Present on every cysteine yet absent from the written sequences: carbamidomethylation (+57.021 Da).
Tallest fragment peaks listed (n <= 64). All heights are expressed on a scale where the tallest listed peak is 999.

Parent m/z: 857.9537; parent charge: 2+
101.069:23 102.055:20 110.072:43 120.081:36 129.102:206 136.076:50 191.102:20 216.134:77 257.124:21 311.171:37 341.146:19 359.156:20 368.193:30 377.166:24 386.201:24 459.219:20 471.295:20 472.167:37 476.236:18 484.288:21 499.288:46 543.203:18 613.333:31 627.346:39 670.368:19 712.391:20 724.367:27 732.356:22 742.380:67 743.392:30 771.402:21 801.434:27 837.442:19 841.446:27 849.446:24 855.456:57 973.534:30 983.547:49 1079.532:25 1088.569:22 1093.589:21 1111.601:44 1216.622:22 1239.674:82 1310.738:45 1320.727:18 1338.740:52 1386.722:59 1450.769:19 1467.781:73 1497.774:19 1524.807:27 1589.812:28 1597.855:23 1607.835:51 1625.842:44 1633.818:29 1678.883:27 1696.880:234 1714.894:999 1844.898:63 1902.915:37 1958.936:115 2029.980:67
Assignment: [+42.0106]-ASKGLQDLKQQVEGTA
Probability: 0.99
Molecular formula: C72H123N21O27
Calculated mass: 1713.8897 Da
Precursor error: +1.8 ppm
Intensity explained: 63%
Cleavages seen: 14 of 15
Protein match: Adipogenesis regulatory factor (ADIRF, Q15847)
Protein's organism: Homo sapiens
Neutral mass: 1713.893 Da
Residues the ladder does not order: S2-K3
Peaks accounted for:
1714.89  parent
1239.67  b11
1467.78  b13
742.38  b7
1386.72  y13
855.46  b8
1338.74  b12
1607.84  b15-H2O
983.55  b9
499.29  b5
1310.74  a12
1111.60  b10
1625.84  b15
627.35  b6
311.17  b3-H2O
368.19  b4-H2O
973.53  y9
1524.81  b14
801.43  y15 2+
724.37  b7-H2O
377.17  y4
386.20  b4
849.45  parent-NH3 2+
1597.86  a15
1216.62  y11
732.36  y7
1088.57  y10
484.29  int KQQV
1093.59  b10-H2O
471.30  a5
102.06  immonium E
191.10  y2
359.16  y4-H2O
1450.77  b13-NH3
1497.77  y14-NH3
837.44  b8-H2O
1320.73  b12-H2O
476.24  y5

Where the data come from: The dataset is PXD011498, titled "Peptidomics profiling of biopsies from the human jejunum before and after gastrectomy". Species: Homo sapiens. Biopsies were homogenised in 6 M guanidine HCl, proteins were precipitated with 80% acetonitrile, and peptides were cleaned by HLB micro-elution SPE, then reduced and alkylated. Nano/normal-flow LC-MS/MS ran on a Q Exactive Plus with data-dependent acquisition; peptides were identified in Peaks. The samples were not digested with a protease.